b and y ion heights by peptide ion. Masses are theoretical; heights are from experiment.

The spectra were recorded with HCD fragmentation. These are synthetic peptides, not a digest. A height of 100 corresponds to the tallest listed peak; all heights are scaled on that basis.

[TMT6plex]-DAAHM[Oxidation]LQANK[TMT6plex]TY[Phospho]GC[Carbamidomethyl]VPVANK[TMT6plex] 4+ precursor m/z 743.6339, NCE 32
312.669	12	b4++
376.276	15	y1+
379.242	71	y5++
386.186	28	b5++
442.729	15	b6++
487.271	9	b3+
490.319	23	y2+
506.758	19	b7++
518.954	5	b10+++
542.276	13	b8++
552.636	6	b11+++
561.356	66	y3+
599.298	5	b9++
624.330	13	b4+
633.646	10	b12+++
652.653	6	b13+++
660.424	17	y4+
705.997	54	b14+++
709.341	9	y10++
739.020	46	b15+++
757.477	100	y5+
771.366	5	b5+
777.927	5	b10++
804.393	4	b17+++
887.970	3	y11++
944.991	5	y12++
980.510	7	y13++
1058.491	10	b14++
1101.081	5	y15++
1108.026	22	b15++
1417.675	3	y10+

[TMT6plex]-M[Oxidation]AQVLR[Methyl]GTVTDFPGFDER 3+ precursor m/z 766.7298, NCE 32
175.119	20	y1+
304.162	100	y2+
360.669	2	y6++
377.206	25	b1+
419.188	10	y3+
448.243	10	b2+
479.789	3	b6++
558.823	1	b8++
576.301	22	b3+
623.278	2	y5+
675.370	34	b4+
716.395	22	b11++
720.331	10	y6+
788.454	26	b5+
789.929	5	b12++
867.400	23	y7+
925.973	21	y16++
961.492	53	y17++
982.427	2	y8+
998.014	8	b16++
1062.535	1	b17++
1083.474	3	y9+
1340.612	2	y12+

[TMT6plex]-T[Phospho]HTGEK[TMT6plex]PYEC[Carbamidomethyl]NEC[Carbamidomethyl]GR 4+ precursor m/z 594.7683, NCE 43
175.119	79	y1+
232.140	53	y2+
274.625	48	b2++
325.149	23	b3++
392.171	77	y3+
398.209	18	b6+++
411.184	31	b1+
418.181	18	b5++
521.214	81	y4+
581.272	13	b10+++
596.810	28	b6++
635.257	72	y5+
771.356	21	y10++
795.287	100	y6+
924.330	43	y7+
1087.393	29	y8+
1184.446	35	y9+

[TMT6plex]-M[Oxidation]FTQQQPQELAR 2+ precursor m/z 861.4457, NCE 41
175.119	100	y1+
246.156	18	y2+
359.240	51	y3+
377.206	22	b1+
488.283	13	y4+
524.274	7	b2+
616.341	5	y5+
625.322	9	b3+
713.394	82	y6+
753.380	10	b4+
841.453	19	y7+
881.439	7	b5+
969.511	22	y8+
1009.497	8	b6+
1097.570	55	y9+
1198.617	26	y10+
1345.686	35	y11+

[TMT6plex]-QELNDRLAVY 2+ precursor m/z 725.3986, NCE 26
182.081	3	y1+
281.150	6	y2+
358.229	11	b1+
487.271	17	b2+
493.267	16	b6++
549.809	5	b7++
585.327	36	b8++
600.355	8	b3+
621.372	60	y5+
634.862	100	b9++
714.398	7	b4+
736.399	3	y6+
829.425	52	b5+
850.442	5	y7+
963.526	20	y8+
1092.568	19	y9+
1169.648	3	b8+

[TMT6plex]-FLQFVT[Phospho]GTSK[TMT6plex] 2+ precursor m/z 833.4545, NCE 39
376.276	30	y1+
377.239	100	b1+
463.308	24	y2+
490.323	59	b2+
564.355	9	y3+
618.381	79	b3+
621.377	44	y4+
765.450	40	b4+
864.518	15	b5+